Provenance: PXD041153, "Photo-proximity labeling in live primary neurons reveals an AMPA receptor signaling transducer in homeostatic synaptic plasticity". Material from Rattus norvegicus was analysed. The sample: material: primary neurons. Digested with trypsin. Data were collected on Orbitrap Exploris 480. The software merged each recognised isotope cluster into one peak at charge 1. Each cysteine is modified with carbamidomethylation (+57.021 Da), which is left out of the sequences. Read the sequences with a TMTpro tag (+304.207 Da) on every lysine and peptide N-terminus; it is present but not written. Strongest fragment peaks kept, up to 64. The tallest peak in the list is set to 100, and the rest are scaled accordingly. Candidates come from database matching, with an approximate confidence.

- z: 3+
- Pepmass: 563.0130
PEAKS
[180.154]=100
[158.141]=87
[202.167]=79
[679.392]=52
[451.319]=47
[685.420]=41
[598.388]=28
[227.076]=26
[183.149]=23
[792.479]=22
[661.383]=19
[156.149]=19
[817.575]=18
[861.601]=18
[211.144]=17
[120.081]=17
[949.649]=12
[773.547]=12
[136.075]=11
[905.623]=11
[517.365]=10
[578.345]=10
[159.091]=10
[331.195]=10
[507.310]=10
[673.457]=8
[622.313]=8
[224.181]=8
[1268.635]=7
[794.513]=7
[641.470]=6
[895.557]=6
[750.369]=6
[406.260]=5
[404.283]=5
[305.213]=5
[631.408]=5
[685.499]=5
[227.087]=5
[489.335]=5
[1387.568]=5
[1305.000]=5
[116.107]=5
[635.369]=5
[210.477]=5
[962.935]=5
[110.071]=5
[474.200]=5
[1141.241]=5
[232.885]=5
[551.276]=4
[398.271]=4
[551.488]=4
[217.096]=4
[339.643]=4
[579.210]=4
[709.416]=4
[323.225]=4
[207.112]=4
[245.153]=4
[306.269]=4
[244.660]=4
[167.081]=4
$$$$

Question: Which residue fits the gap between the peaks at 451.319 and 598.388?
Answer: The gap is 147.069, which matches phenylalanine (F), residue mass 147.068.

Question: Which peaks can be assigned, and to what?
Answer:
mz,ion
120.081,imm. F
305.213,intact tag
406.260,b1
451.319,y1
507.310,b2
578.345,b3
598.388,y2
661.383,b4-H2O
679.392,b4
685.420,y3
792.479,b5
895.557,y5

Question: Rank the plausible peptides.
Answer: TTATLPLSFK
Conf.: high, 99%

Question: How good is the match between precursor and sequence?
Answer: Calc. m/z 563.0144, error -2.4 ppm.

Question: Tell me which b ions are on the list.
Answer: b1, b2, b3, b4 and b5.

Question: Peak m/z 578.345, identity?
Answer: mz=578.345; ion=b3; description=the first 3 residues (TTA), charge 1+

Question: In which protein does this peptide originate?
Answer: Muscarinic acetylcholine receptor M3 (Chrm3, P08483), residues 449 to 458.